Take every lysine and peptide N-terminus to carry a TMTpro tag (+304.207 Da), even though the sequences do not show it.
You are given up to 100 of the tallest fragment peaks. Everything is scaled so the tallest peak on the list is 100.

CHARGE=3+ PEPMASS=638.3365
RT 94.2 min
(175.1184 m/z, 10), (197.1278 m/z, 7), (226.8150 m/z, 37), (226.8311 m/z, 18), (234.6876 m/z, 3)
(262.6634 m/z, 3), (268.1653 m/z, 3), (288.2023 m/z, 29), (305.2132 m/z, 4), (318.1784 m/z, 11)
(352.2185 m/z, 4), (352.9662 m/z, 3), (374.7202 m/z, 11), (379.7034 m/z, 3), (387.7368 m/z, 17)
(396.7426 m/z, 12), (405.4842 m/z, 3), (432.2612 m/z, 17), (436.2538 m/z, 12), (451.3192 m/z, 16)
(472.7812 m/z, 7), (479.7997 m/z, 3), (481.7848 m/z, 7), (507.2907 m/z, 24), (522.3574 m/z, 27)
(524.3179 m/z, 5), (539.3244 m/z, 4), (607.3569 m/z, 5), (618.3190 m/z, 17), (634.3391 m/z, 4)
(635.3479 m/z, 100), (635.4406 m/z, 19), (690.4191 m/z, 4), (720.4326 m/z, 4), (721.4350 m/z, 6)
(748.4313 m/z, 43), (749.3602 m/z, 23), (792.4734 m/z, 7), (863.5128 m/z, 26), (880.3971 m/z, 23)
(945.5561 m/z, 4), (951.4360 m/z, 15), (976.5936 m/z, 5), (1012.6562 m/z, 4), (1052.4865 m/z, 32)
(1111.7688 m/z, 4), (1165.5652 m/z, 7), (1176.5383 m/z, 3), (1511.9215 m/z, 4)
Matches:
- MAQILTAMMTNDLR | 0.99
Modifications: only the fixed ones | Elemental formula: C74[13C]7H142N20[15N]2O24S3 | Theoretical neutral mass: 1911.9905 Da | Mass error: -1.5 ppm | Explained intensity: 53% | Bond coverage: 11 of 13 | From protein: Putative protease (Bd0449, Q6MQL6) | Location: 91-104 | Order not fixed by the main ion series: T10-D12
Labelled peaks: 635.3479 b3; 748.4313 b4; 1052.4865 y9; 288.2023 y2; 507.2907 b2; 880.3971 y7; 749.3602 y6; 618.3190 y5; 951.4360 y8; 436.2538 b1; 175.1184 y1; 1165.5652 y10; 607.3569 a3; 720.4326 a4; 305.2132 cleaved tag
Likely co-fragmented peptide: TTLTAAITTVLAK (3+, m/z 638.07): 451.3192 y1; 522.3574 y2; 635.4406 y3; 721.4350 b4; 792.4734 b5; 863.5128 b6; 976.5936 b7

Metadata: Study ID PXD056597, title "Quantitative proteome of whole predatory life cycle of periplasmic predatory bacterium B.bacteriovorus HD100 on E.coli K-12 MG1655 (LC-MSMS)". Derived from Bdellovibrio bacteriovorus HD100. Enzyme: trypsin. Analysis was carried out on Orbitrap Fusion Lumos.